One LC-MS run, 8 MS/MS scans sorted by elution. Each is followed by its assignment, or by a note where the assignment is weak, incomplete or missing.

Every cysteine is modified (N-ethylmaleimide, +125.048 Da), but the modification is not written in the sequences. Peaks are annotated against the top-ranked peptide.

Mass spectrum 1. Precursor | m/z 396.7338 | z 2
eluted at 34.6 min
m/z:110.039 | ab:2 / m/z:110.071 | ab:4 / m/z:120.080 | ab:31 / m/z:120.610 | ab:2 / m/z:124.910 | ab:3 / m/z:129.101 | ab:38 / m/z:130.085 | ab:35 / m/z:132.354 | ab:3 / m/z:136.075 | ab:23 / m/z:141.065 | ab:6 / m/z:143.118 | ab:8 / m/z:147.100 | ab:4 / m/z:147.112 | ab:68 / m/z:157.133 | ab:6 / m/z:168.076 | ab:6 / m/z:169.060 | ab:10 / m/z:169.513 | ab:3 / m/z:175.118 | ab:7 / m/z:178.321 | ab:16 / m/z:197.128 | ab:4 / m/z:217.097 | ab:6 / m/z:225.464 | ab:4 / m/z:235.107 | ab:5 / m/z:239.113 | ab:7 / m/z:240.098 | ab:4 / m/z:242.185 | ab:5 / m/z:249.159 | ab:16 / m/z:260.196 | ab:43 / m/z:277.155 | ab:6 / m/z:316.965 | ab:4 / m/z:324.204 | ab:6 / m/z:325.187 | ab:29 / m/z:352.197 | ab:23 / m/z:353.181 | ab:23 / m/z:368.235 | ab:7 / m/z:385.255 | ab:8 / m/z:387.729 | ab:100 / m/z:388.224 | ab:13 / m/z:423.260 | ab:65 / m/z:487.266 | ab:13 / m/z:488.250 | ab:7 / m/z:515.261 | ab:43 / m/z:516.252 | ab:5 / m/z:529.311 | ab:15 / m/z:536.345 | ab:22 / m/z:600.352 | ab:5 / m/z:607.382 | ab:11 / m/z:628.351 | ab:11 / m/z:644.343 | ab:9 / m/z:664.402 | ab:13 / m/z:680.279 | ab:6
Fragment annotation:
- 147.112: y1
- 260.196: y2
- 423.260: y3
- 536.345: y4
- 607.382: y5
- 664.402: y6
- 129.101: y1-H2O
- 130.085: y1-NH3
- 242.185: y2-H2O
- 168.076: b2-H2O
- 169.060: b2-NH3
- 239.113: b3-H2O
- 240.098: b3-NH3
- 352.197: b4-H2O
- 353.181: b4-NH3
- 515.261: b5-H2O
- 516.252: b5-NH3
- 628.351: b6-H2O
- 387.729: precursor-H2O^2+
- 388.224: precursor-NH3^2+
- 249.159: LY-CO internal
- 277.155: LY internal
- 136.075: imm(Y)
Match: QGALYLK [high, 98%]
Theoretical neutral mass: 791.4541 Da; Share of listed intensity explained: 73%; Cleavages seen: 6 of 6; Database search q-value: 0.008

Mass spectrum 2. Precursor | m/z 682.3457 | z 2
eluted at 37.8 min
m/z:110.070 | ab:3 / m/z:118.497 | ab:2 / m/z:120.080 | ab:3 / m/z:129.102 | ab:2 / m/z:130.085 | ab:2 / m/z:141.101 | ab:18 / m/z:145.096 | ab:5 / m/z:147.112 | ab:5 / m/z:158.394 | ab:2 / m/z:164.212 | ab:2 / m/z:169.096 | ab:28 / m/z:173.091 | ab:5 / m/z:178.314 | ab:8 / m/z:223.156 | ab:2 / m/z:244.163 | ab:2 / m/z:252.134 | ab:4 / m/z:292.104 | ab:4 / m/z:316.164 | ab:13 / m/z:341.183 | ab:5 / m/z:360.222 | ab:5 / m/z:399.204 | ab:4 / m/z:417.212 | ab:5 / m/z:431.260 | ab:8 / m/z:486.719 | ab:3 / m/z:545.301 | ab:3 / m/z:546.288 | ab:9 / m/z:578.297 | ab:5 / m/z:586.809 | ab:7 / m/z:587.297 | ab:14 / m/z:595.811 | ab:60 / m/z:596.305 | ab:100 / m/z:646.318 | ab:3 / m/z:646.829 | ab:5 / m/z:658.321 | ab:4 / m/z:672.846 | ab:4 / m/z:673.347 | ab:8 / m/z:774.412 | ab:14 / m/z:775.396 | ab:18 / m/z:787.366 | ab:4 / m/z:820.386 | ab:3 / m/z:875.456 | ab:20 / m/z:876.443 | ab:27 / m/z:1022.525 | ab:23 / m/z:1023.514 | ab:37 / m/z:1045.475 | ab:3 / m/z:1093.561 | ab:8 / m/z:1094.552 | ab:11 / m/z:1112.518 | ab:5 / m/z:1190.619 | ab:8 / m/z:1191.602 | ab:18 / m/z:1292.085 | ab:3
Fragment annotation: none made
Match: none found

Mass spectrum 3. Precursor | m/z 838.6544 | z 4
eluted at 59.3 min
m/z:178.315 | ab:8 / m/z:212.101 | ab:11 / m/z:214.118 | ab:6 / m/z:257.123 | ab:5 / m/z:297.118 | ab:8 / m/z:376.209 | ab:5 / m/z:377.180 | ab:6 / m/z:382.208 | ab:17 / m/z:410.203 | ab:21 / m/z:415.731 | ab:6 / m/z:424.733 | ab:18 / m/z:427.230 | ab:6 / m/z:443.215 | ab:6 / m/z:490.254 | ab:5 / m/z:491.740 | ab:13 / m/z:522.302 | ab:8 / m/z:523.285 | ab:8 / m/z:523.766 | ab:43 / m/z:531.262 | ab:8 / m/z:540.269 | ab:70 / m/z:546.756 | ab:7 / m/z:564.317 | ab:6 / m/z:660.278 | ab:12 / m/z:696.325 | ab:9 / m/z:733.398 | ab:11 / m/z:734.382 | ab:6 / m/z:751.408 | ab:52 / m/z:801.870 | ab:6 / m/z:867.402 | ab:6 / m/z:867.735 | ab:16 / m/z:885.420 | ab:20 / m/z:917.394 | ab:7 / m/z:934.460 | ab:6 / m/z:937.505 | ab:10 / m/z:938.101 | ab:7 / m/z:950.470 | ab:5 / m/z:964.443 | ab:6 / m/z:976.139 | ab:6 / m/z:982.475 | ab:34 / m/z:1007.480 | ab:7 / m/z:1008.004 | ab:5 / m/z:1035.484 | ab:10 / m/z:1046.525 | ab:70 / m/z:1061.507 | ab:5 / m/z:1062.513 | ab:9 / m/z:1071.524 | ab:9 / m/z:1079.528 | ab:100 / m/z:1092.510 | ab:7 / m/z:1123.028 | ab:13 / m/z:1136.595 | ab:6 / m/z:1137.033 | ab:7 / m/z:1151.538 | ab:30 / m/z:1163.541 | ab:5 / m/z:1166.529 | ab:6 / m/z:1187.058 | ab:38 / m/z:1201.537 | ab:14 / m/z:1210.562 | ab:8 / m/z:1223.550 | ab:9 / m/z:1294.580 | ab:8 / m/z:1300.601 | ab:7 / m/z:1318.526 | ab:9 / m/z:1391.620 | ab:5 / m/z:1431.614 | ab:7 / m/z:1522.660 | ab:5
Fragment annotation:
- 885.420: y8
- 443.215: y8^2+
- 982.475: y9
- 491.740: y9^2+
- 1079.528: y10
- 540.269: y10^2+
- 1210.562: y11
- 1123.028: y20^2+
- 1151.538: y21^2+
- 1187.058: y22^2+
- 867.735: y24^3+
- 938.101: y26^3+
- 257.123: b2
- 427.230: b4
- 751.408: b7
- 1007.480: b19^2+
- 1071.524: b20^2+
- 1137.033: b21^2+
- 867.402: y8-H2O
- 1061.507: y10-H2O
- 1062.513: y10-NH3
- 531.262: y10-H2O^2+
- 297.118: b3-NH3
- 410.203: b4-NH3
- 522.302: b5-H2O
- 523.285: b5-NH3
- 733.398: b7-H2O
- 734.382: b7-NH3
- 934.460: b18-H2O^2+
- 212.101: PN internal
Match: QQGLLPNPMAGPSSLHEQQQMPPPQSTMGHK [fairly high, 90%]
Theoretical neutral mass: 3350.5958 Da; Share of listed intensity explained: 60%; Cleavages seen: 12 of 30; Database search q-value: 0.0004

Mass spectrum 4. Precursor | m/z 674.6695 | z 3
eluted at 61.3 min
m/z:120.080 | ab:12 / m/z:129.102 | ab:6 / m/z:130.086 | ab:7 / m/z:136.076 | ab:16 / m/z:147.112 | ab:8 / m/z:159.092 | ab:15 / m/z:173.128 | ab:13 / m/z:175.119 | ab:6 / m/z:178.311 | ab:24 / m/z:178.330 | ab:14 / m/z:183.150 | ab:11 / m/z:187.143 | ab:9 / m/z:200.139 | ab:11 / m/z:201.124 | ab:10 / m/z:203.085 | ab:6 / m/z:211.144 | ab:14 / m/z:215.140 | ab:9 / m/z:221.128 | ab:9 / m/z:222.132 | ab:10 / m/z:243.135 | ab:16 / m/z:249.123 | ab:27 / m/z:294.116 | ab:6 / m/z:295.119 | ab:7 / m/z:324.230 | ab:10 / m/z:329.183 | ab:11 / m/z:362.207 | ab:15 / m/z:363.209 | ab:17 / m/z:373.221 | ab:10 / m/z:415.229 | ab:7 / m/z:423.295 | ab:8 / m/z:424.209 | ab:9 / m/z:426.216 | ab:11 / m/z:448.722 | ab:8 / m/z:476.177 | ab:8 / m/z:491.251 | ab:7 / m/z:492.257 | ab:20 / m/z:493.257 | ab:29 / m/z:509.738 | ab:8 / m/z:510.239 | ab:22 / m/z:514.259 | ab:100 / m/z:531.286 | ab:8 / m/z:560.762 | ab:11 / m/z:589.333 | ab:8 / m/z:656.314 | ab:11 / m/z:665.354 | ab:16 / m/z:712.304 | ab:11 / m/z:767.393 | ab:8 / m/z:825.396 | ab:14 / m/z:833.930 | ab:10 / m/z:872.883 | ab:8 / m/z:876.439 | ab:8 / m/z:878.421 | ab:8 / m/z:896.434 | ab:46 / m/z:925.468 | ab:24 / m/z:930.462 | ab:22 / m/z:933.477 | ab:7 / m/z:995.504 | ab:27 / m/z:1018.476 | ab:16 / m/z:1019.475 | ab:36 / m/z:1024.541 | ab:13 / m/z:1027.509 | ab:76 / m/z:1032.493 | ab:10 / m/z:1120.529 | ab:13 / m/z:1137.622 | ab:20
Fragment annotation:
- 175.119: y1
- 589.333: y5
- 930.462: y8
- 1027.509: y9
- 514.259: y9^2+
- 825.396: b8
- 896.434: b9
- 448.722: b9^2+
- 995.504: b10
- 878.421: b9-H2O
Match: EHLGSMGIAVPPEDTAELR [fairly high, 90%]
Theoretical neutral mass: 2020.9888 Da; Share of listed intensity explained: 32%; Cleavages seen: 6 of 18; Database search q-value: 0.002

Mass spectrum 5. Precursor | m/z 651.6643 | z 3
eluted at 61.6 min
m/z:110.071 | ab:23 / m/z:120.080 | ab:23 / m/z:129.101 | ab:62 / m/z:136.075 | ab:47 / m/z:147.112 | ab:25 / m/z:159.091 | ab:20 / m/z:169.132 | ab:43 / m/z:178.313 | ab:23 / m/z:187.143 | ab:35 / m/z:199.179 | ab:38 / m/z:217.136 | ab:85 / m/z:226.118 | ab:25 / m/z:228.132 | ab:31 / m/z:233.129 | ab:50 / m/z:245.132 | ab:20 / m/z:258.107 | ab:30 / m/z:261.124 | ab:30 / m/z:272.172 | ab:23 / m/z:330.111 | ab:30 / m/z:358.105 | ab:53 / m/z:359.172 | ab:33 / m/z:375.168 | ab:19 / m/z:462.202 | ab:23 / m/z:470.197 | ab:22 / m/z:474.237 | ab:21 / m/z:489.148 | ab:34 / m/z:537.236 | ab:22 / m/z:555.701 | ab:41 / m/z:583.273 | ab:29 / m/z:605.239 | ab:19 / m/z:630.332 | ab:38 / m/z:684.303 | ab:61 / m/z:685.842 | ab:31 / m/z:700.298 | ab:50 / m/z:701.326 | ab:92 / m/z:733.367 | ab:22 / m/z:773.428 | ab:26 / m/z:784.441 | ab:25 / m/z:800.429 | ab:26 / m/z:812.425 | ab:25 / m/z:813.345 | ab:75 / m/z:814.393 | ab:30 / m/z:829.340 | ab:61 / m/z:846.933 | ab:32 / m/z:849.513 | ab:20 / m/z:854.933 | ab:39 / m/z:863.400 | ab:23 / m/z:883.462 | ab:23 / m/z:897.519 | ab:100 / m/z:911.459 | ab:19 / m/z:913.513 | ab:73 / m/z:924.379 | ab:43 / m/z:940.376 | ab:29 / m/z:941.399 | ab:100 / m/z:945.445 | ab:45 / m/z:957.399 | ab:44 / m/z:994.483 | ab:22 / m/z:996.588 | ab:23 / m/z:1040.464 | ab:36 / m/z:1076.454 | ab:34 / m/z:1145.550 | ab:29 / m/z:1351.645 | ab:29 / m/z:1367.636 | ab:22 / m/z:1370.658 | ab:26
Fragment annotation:
- 147.112: y1
- 684.303: y5
- 813.345: y6
- 941.399: y7
- 1040.464: y8
- 1351.645: y11
- 846.933: y14^2+
- 261.124: b2
- 375.168: b3
- 474.237: b4
- 800.429: b7
- 913.513: b8
- 129.101: y1-H2O
- 924.379: y7-NH3
- 462.202: y7-H2O^2+
- 849.513: b8-CH4SO
- 233.129: a2
- 630.332: precursor-CH4SO^3+
- 136.075: imm(Y)
Match: M[Oxidation]LNVKPTIVQEYENMK [fairly high, 95%]; or MLNVKPTIVQEYENM[Oxidation]K [very low, 5%]
The site of the modification is ambiguous.
Theoretical neutral mass: 1951.9747 Da; Share of listed intensity explained: 34%; Cleavages seen: 10 of 15; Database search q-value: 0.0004

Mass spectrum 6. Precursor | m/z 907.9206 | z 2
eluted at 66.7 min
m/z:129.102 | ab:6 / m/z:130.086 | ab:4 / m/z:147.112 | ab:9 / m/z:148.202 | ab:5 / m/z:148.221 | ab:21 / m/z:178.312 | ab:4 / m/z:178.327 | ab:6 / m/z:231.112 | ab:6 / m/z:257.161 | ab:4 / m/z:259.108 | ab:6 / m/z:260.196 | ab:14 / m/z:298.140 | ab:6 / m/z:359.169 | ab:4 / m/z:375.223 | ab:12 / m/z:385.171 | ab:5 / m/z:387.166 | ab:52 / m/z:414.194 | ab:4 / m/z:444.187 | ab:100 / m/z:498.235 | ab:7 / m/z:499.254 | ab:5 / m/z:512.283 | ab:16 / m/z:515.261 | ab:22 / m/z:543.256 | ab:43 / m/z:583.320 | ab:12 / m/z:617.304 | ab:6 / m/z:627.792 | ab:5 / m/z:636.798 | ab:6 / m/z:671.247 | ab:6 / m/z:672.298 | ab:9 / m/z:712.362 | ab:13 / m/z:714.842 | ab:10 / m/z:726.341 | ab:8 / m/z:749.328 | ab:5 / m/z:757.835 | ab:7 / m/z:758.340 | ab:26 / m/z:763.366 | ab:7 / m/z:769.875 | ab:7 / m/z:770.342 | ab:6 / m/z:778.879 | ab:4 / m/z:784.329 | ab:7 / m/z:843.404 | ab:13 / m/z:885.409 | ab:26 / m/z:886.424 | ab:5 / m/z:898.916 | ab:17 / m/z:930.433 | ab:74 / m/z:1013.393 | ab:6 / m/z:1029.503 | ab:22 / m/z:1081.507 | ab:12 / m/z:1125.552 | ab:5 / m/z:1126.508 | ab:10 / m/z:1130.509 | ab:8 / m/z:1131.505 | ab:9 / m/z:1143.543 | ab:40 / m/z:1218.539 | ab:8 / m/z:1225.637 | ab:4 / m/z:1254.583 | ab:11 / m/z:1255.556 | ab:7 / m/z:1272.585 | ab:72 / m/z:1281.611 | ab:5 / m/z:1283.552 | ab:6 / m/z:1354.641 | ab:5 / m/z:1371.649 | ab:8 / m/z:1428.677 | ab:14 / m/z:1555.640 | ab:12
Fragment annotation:
- 147.112: y1
- 260.196: y2
- 375.223: y3
- 512.283: y4
- 583.320: y5
- 712.362: y6
- 843.404: y7
- 930.433: y8
- 1029.503: y9
- 1143.543: y10
- 1272.585: y11
- 636.798: y11^2+
- 1371.649: y12
- 1428.677: y13
- 714.842: y13^2+
- 778.879: y14^2+
- 259.108: b2
- 387.166: b3
- 444.187: b4
- 543.256: b5
- 672.298: b6
- 885.409: b8
- 1555.640: b14
- 129.102: y1-H2O
- 130.086: y1-NH3
- 1254.583: y11-H2O
- 1255.556: y11-NH3
- 627.792: y11-H2O^2+
- 1354.641: y12-NH3
- 231.112: a2
- 359.169: a3
- 515.261: a5
- 898.916: precursor-H2O^2+
Match: [Gln->pyro-Glu]-QFQGVENVSMEAHDLK [high, 99%]
Theoretical neutral mass: 1813.8305 Da; Share of listed intensity explained: 75%; Cleavages seen: 14 of 15; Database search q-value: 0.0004

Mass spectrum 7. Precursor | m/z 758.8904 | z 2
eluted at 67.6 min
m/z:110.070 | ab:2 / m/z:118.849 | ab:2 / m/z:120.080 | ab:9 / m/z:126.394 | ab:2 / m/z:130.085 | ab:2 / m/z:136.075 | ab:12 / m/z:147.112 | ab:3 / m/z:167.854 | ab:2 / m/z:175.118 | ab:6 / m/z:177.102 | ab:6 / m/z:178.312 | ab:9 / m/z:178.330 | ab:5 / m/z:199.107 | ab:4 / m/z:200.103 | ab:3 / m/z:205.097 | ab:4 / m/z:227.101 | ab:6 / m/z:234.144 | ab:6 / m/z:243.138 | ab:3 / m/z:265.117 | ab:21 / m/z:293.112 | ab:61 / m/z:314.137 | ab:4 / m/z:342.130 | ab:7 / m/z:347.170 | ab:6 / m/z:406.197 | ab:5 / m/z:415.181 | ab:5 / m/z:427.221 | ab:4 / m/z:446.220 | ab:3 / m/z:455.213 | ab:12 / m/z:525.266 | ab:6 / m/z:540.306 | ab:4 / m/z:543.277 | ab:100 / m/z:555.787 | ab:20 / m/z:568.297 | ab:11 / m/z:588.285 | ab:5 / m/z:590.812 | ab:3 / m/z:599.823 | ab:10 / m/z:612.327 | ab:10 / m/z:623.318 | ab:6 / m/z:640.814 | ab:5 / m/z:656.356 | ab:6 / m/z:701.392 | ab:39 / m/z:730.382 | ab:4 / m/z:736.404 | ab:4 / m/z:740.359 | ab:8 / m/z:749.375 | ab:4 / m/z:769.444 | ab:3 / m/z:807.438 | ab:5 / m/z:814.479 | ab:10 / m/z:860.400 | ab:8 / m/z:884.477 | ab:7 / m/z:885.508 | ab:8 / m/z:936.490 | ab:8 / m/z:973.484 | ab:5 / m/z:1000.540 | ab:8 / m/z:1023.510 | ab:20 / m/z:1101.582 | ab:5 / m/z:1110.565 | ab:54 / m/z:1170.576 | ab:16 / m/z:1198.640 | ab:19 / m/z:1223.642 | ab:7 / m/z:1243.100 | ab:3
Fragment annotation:
- 175.118: y1
- 701.392: y7
- 814.479: y8
- 885.508: y9
- 1000.540: y10
- 1101.582: y11
- 1198.640: y12
- 599.823: y12^2+
- 730.382: y14^2+
- 205.097: b2
- 590.812: y12-H2O^2+
- 177.102: a2
- 120.080: imm(F)
Match: GFNPTDALPLSASAR [high, 99%]
Theoretical neutral mass: 1515.7682 Da; Share of listed intensity explained: 20%; Cleavages seen: 9 of 14; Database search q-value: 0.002
Probably mixed in: YEIPEDLIPPDSK [z=2] - y1 147.112, y2 234.144, b2 293.112, b3 406.197, y4 446.220, y5 543.277, y6 656.356, y7 769.444, b7 860.400, b8 973.484, y10 1110.565, y11 1223.642

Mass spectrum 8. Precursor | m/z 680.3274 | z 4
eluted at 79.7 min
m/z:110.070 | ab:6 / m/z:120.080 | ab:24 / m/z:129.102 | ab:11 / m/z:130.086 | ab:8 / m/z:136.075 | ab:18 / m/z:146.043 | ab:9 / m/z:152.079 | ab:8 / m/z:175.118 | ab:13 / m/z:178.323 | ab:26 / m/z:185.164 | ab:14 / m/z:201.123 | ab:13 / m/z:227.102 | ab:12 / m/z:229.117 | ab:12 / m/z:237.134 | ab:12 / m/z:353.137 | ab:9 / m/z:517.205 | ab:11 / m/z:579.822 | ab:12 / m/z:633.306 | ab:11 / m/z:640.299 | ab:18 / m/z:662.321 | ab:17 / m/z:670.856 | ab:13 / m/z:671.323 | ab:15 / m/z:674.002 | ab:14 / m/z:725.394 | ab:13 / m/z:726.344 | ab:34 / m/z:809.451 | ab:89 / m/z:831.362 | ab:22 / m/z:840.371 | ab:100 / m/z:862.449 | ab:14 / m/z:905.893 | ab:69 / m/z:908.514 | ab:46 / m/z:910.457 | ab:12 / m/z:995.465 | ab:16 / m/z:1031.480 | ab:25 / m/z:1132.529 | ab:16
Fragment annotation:
- 995.465: y8
- 1132.529: y9
- 640.299: y10^2+
- 726.344: y12^2+
- 840.371: y13^2+
- 905.893: y14^2+
- 809.451: b7
- 908.514: b8
- 129.102: y1-H2O
- 130.086: y1-NH3
- 831.362: y13-H2O^2+
- 185.164: a2
- 201.123: EV-CO internal
- 227.102: PE internal
- 229.117: EV internal
- 110.070: imm(H)
- 120.080: imm(F)
Match: LVRPEVDVMCTAFHDNEETFLK [fairly high, 90%]
Theoretical neutral mass: 2717.2829 Da; Share of listed intensity explained: 67%; Cleavages seen: 7 of 21; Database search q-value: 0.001

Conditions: Species listed for the study: Yarrowia lipolytica and Rhodotorula toruloides. Sample details: strain: IFO0880; material: cells; method: label-free data-dependent acquisition, Orbitrap Fusion Lumos. Proteolysis: trypsin. Fragmented by HCD.